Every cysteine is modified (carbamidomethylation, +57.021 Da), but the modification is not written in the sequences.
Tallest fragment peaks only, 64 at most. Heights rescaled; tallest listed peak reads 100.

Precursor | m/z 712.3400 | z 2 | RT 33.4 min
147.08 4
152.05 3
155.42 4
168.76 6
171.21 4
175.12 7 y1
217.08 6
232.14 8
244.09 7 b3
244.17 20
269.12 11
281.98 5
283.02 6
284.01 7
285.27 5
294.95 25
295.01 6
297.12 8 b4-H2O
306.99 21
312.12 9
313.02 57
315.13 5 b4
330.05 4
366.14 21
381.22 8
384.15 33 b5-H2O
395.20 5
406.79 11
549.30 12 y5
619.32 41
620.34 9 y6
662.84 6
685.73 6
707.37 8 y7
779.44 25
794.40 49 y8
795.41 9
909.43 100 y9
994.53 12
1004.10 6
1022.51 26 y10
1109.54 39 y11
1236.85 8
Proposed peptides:
1. EGGASIDSSASSSLR: very likely, 90%
Modifications: none
Molecular formula: C55H94N18O26
Theoretical neutral mass: 1422.6587 Da
Error: +4.8 ppm
Protein match: Myogenic factor 6 (MYF6, P23409)
Protein's organism: Homo sapiens
Neutral mass: 1422.665 Da

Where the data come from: The sample derives from Homo sapiens. Enzymatic digestion was performed using trypsin. The peptide ions were fragmented by HCD.